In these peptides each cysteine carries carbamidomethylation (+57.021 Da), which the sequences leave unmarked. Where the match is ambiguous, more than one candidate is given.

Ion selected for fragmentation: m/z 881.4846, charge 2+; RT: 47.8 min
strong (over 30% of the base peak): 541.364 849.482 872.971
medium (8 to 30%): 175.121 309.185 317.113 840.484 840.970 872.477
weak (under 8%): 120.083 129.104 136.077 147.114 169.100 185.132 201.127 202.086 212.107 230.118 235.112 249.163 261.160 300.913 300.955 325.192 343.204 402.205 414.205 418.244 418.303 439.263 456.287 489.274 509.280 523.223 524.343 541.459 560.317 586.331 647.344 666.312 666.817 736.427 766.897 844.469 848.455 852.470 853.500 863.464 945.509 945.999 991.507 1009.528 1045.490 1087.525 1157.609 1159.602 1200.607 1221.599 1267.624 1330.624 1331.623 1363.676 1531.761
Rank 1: QTLLFSATM(ox)PDPIRR, 0.90
Mods: oxidation on M9; Formula: C77H128N22O23S; Calculated monoisotopic mass: 1760.9243 Da; Mass error: +17.2 ppm; Intensity explained: 53%; Cleavages seen: 6 of 14; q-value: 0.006; Protein match: DEAD-box ATP-dependent RNA helicase CshA (cshA, A0A2X0QDV6); Residues: 177-191; Neutral mass: 1760.955 Da; Order not fixed by the main ion series: Q1-T2, S6-D11, P12-R14
Explained peaks: 120.08 is immonium F; 175.12 is y1; 212.11 is b2-H2O; 230.12 is b2; 325.19 is b3-H2O; 343.20 is b3; 439.26 is b4-NH3; 456.29 is b4; 524.34 is y4-NH3; 541.36 is y4; 586.33 is b5-NH3; 736.43 is y6-NH3; 844.47 is b8-H2O; 849.48 is precursor-CH4SO++; 872.48 is precursor-H2O++; 872.97 is precursor-NH3++; 991.51 is b9-H2O; 1159.60 is y10; 1221.60 is b11

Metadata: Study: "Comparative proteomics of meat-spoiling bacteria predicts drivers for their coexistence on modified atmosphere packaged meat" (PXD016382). Sample details: material: bacterial cells; medium: meat simulation medium; time: exponential growth phase. Protease for the digest: trypsin. Instrument: Q Exactive HF-X; fragmentation: HCD.